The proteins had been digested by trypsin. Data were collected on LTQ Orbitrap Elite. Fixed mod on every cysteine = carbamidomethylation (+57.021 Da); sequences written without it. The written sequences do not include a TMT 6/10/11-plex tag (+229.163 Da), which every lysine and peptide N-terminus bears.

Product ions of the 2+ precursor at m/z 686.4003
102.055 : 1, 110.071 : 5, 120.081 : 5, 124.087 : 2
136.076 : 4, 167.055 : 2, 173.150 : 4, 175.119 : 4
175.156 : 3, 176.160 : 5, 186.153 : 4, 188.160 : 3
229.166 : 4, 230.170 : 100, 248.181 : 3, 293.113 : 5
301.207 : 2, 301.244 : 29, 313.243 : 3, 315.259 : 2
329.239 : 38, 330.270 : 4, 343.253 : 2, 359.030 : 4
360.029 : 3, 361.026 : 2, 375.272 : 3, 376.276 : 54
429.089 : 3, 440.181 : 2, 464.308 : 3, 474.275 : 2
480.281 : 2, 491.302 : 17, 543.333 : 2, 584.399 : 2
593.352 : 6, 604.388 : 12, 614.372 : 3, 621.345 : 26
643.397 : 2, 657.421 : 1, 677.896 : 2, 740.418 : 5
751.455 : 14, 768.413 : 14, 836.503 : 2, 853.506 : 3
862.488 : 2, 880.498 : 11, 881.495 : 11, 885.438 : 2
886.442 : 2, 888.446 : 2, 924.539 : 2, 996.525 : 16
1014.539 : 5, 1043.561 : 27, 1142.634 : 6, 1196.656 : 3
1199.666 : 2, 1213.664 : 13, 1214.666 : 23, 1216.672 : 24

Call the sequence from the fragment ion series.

Neutral precursor mass: 1370.786 Da, from m/z 686.4003 at charge 2+.

From a start of water plus a proton (19.018), the y ions read from the C-terminal end:
y1 376.276: +357.258 = K(+229.16)
y2 491.302: +115.026 = D
y3 604.388: +113.086 = L/I
y4 751.455: +147.067 = F
y5 880.498: +129.043 = E
y6 1043.561: +163.063 = Y
Final y -> MH+: 328.23 = V with the terminal +229.16

Reading the b ions from the N-terminus, with a proton (1.007) as the start:
b1 329.239: +328.232 = V with the terminal +229.16
b3 621.345: +292.106 = a mass that would fit E + Y
b4 768.413: +147.068 = F
b5 881.495: +113.082 = L/I
b6 996.525: +115.030 = D
From the last b ion up to MH+ less water: 357.26 = K(+229.16)

Sequence matched: VYEFLDK (theoretical mass 1370.785 Da). The ladders do not distinguish L from I.

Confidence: very strong, 99%
Fragment ions:
m/z 230.170: cleaved tag
m/z 376.276: y1+
m/z 329.239: b1+
m/z 301.244: a1+
m/z 1043.561: y6+
m/z 621.345: b3+
m/z 491.302: y2+
m/z 996.525: b6+
m/z 751.455: y4+
m/z 768.413: b4+
m/z 604.388: y3+
m/z 881.495: b5+
m/z 880.498: y5+
m/z 593.352: a3+
m/z 293.113: int(YE)
m/z 740.418: a4+
m/z 120.081: imm. F
m/z 136.076: imm. Y
m/z 464.308: a2+
m/z 853.506: a5+
m/z 440.181: int(YEF)
m/z 862.488: y5-H2O+
m/z 474.275: y2-NH3+
m/z 102.055: imm. E